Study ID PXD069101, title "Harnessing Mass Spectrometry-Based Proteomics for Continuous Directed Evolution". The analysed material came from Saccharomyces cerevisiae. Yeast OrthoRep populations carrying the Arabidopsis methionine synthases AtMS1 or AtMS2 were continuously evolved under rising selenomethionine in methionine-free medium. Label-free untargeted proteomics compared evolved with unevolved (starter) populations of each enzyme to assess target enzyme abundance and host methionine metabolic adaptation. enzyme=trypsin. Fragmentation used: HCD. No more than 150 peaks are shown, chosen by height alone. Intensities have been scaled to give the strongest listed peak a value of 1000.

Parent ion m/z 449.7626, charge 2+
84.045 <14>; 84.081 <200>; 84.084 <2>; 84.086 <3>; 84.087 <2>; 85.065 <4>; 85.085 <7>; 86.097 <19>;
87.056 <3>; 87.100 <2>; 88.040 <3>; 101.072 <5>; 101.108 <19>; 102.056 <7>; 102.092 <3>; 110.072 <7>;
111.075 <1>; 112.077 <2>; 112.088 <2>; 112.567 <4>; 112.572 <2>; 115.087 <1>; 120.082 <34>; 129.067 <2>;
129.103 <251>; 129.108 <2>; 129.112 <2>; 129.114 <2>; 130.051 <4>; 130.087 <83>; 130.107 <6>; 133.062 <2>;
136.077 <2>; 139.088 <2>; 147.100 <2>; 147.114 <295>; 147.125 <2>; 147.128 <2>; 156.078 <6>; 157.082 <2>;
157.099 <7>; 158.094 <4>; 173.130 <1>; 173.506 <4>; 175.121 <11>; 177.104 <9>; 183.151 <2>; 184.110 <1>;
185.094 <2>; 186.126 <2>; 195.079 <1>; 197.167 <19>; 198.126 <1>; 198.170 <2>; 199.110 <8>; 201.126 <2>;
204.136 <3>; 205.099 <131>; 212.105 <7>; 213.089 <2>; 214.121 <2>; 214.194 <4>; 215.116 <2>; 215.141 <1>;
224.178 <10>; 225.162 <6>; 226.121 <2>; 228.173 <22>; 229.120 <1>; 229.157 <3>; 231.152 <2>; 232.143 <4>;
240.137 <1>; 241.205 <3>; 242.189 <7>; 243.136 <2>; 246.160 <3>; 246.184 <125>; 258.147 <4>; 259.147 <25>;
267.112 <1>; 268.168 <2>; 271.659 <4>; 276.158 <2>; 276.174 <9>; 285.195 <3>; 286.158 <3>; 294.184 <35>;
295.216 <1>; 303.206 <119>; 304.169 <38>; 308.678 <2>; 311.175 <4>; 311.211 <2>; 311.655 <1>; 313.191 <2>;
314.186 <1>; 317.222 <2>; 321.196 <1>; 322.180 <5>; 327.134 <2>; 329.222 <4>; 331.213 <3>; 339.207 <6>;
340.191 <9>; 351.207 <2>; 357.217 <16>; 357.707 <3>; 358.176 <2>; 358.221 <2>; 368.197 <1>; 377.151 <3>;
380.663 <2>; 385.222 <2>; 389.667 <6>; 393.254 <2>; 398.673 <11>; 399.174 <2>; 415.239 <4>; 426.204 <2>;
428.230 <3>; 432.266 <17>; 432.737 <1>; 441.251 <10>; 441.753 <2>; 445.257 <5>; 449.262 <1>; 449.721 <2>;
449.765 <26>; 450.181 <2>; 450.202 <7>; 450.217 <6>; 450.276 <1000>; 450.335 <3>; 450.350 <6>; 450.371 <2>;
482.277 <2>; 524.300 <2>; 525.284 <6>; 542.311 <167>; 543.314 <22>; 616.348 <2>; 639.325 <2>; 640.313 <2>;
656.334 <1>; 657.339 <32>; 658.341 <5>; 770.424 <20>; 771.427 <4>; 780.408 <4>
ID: KLDPNVGR
Conf.: firm, 99%
Alternatives: none
Chemical formula: C38H67N13O12 | Precursor mass error: +8.3 ppm | Intensity explained: 21% | Cleavages seen: 7 of 7 | Precursor neutral mass: 897.511 Da
Peak assignments: y1 175.121, y2 232.143, y3 331.213, y4 445.257, y5 542.311, y5^2+ 271.659, y6 657.339, y7 770.424, b2 242.189, b3 357.217, y1-NH3 158.094, y2-NH3 215.116, y3-NH3 314.186, y4-NH3 428.230, y5-NH3 525.284, y6-H2O 639.325, y6-NH3 640.313, b2-H2O 224.178, b2-NH3 225.162, b3-H2O 339.207, b3-NH3 340.191, a1 101.108, a2 214.194, a3 329.222, precursor-NH3^2+ 441.251, precursor^2+ 449.765, Imm-K-NH3 84.081, Imm-L/I 86.097, Imm-N 87.056, Imm-D 88.040, Imm-R-NH3 112.088, Imm-R 129.114, Imm-L/I isotope 87.100, b3 isotope 358.221, precursor-NH3^2+ isotope 441.753, y5 isotope 543.314, y6 isotope 658.341, y7 isotope 771.427